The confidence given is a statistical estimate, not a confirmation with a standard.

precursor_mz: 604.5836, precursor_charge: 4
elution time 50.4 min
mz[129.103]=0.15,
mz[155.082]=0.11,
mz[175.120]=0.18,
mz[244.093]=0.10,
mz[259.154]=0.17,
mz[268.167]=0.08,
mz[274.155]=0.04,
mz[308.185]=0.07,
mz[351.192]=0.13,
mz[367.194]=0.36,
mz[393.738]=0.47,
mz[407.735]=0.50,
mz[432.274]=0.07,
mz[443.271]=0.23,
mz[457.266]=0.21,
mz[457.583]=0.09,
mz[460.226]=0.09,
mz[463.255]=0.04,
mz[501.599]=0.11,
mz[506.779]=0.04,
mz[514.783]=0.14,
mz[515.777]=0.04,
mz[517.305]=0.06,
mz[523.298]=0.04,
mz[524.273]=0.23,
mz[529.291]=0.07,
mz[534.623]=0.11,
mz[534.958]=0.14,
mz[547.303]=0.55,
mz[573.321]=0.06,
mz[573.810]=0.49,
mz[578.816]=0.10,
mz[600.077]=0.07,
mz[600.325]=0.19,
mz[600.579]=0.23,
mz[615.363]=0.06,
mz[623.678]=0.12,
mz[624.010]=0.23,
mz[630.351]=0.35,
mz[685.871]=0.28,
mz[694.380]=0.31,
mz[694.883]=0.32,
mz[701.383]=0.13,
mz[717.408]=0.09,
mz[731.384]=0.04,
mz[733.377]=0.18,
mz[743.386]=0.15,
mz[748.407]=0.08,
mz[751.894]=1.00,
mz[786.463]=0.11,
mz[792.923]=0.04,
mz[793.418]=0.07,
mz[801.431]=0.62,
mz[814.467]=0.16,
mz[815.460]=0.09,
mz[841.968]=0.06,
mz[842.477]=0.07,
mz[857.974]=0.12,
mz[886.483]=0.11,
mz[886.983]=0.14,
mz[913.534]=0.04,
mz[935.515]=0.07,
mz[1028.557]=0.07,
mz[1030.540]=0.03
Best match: RFKDPGLVDQLVKADSEWRR (0.99)
Formula: C107H171N33O31
Calculated monoisotopic mass: 2414.2819 Da
Mass error: +9.7 ppm
Bonds covered: 14 of 19
Organism: Homo sapiens
Precursor neutral mass: 2414.305 Da
Order not fixed by the main ion series: R1-K3, A14-D15, S16-E17, W18-R19
What each peak is:
  155.08 int PG
  175.12 y1
  244.09 int DQ
  259.15 y3^2
  268.17 int PGL
  274.16 b4^2
  351.19 b6^2
  367.19 y5^2
  407.74 b7^2
  432.27 b3
  457.27 b8^2
  460.23 y7^2
  463.26 y11^3
  501.60 y12^3
  514.78 b9^2
  517.31 y3
  524.27 y8^2
  529.29 b4-18
  534.62 y13^3
  534.96 y13^3+i
  547.30 b4
  573.81 y9^2
  578.82 b10^2
  600.08 prec-18^4
  600.33 prec-17^4
  600.58 prec-17^4+i
  623.68 y16^3
  624.01 y16^3+i
  630.35 y10^2
  685.87 y11-17^2
  694.38 y11^2
  694.88 y11^2+i
  701.38 b6
  733.38 y5
  743.39 y12-17^2
  751.89 y12^2
  786.46 a7
  792.92 y13-17^2
  801.43 y13^2
  814.47 b7
  841.97 b15^2
  857.97 y14^2
  886.48 y15^2
  886.98 y15^2+i
  913.53 b8
  1028.56 b9

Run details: Taxonomy: Homo sapiens. Protein cleavage by trypsin. The data were collected using HCD fragmentation.